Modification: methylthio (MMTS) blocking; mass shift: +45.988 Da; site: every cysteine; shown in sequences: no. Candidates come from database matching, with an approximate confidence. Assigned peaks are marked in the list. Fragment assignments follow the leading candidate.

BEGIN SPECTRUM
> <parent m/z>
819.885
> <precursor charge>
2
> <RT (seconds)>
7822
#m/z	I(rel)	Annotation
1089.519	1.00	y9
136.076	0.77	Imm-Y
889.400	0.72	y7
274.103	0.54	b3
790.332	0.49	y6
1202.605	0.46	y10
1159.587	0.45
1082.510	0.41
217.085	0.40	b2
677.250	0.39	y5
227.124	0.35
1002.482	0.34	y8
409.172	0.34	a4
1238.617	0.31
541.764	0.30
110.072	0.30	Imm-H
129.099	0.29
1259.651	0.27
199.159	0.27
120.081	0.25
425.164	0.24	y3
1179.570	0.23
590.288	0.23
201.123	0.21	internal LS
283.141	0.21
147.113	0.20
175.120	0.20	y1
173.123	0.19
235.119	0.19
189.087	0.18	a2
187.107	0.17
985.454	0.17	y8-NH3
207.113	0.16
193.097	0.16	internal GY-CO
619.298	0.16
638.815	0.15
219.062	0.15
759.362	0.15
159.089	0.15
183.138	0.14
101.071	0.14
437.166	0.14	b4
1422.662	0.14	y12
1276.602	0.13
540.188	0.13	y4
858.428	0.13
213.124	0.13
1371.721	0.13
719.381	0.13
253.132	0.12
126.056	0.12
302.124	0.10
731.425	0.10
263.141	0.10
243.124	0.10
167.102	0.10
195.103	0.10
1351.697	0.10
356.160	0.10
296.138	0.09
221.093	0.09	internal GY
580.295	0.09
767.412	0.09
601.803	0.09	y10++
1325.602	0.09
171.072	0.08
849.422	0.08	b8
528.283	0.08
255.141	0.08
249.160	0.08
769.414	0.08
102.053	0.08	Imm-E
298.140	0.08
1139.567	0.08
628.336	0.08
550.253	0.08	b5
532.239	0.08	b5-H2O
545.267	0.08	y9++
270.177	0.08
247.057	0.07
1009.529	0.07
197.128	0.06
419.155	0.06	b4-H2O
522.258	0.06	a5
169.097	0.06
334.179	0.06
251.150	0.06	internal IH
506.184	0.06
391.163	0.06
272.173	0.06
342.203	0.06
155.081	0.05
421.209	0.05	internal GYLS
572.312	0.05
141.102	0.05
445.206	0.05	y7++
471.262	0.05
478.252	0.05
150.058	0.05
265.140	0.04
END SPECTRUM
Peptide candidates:
1. SEGYLSIVIHDTCR, 99%
Monoisotopic mass: 1637.7542 Da; Share of listed intensity explained: 47%; Bond coverage: 11 of 13; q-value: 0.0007; Source protein: Albumin (ALB, P19121); Residues: 477-490; Taxon: Gallus gallus; Observed mass: 1637.755 Da; Cleavage: one end was not made by the enzyme; Stretches of unproven order: S1-E2, T12-C13

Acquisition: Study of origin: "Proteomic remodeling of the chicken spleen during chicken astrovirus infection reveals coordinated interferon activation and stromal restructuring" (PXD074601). The sample was sourced from Gallus gallus. Sample conditions: strain: specific-pathogen-free White Leghorn; material: spleen; time: 4 days post-infection. Cleaved with trypsin. The spectra were recorded on Q Exactive.